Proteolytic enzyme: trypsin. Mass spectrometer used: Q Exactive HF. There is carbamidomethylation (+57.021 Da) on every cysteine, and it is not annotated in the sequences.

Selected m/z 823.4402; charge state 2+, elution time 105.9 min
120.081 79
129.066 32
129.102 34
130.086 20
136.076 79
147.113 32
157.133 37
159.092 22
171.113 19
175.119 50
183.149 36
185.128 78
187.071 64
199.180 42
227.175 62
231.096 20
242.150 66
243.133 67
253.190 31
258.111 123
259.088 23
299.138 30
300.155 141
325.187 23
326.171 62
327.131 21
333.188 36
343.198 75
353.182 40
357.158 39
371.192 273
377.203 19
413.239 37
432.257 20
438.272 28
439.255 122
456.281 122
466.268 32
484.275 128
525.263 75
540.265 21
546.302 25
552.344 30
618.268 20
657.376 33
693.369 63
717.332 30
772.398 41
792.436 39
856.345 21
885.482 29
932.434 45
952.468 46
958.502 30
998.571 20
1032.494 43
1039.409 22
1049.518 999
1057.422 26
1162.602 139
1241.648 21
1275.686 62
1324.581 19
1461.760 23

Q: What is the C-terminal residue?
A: R (arginine).

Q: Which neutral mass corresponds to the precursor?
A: By the relation M = (m/z − 1.00728) × 2, M is 1644.866 Da.

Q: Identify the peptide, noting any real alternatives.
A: IAGELLPCVFNVSAR
Probability: 0.99
Close rivals: nothing close

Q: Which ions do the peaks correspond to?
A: [(120.081, "imm(F)"), (129.066, "AG internal"), (157.133, "a2"), (175.119, "y1"), (185.128, "b2"), (187.071, "GE internal"), (199.180, "LL-CO internal"), (227.175, "LL internal"), (242.150, "b3"), (243.133, "EL internal"), (300.155, "GEL internal"), (333.188, "y3"), (343.198, "a4"), (353.182, "b4-H2O"), (357.158, "PCV internal"), (371.192, "b4"), (413.239, "GELL internal"), (432.257, "y4"), (456.281, "a5"), (466.268, "b5-H2O"), (484.275, "b5"), (525.263, "y9^2+"), (546.302, "y5"), (618.268, "PCVFN internal"), (693.369, "y6"), (792.436, "y7"), (952.468, "y8"), (1032.494, "y9-NH3"), (1049.518, "y9"), (1162.602, "y10"), (1275.686, "y11"), (1461.760, "y13")]